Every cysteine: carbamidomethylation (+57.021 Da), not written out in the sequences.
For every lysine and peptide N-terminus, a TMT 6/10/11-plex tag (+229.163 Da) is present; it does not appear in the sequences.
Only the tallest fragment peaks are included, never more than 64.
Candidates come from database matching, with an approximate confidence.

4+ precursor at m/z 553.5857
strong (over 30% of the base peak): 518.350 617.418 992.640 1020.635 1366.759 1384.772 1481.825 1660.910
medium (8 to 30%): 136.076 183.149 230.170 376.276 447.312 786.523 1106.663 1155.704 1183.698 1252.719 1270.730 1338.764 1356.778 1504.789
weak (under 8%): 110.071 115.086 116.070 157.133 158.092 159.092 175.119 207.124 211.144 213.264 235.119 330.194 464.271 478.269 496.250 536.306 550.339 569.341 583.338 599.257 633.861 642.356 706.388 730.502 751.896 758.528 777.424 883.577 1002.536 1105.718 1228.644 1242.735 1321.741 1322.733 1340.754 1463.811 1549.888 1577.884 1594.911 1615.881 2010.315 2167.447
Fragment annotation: y1 +K 376.276 | y2 +A 447.312 | y3 +A 518.350 | y4 +V 617.418 | y5 +L 730.502 | b3 +KAQ 786.523 | b4 +P 883.577 | b5 +H 1020.635 | b6 +Y 1183.698 | b7 +S 1270.730 | b8 +N 1384.772 | b9 +P 1481.825 | b10 +L 1594.911 | b7-H2O 1252.719 | b8-H2O 1366.759 | b9-H2O 1463.811 | b10-NH3 1577.884 | a3 758.528 | a5 992.640 | a6 1155.704 | a7 1242.735 | a8 1356.778 | internal-PL-CO 183.149 | internal-PH-CO 207.124 | internal-PL 211.144 | internal-PH 235.119 | internal-PHYSN 599.257 | immonium H 110.071 | immonium Y 136.076 | cleaved tag 230.170
Proposed sequence: KAQPHYSNPLVAAK - 0.99
PTMs: only the fixed ones | Elemental formula: C93[13C]12H170N23[15N]3O25 | Theoretical neutral mass: 2210.3144 Da | Precursor mass error: -0.3 ppm | Share of listed intensity explained: 80% | Backbone bonds with an ion: 11 of 13 | From protein: Potassium-transporting ATPase subunit beta (ATP4B, P51164) | Position in protein: 236-249 | Protein's organism: Homo sapiens | Neutral mass: 2210.314 Da

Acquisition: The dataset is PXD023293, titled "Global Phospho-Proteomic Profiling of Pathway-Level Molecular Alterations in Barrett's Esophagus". This one is from Homo sapiens. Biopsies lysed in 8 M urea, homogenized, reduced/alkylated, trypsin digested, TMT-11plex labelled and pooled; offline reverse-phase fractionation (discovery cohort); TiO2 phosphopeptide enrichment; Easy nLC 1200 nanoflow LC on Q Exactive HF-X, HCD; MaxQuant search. Recorded for this sample: material: esophageal biopsy; multiplexed: Barrett's esophagus, paired adjacent normal and non-Barrett's control biopsies. Peptides were produced with trypsin as the protease. Instrument: Q Exactive HF-X. The peak lists were processed by MaxQuant, which moves fragments of known charge to their 1+ m/z.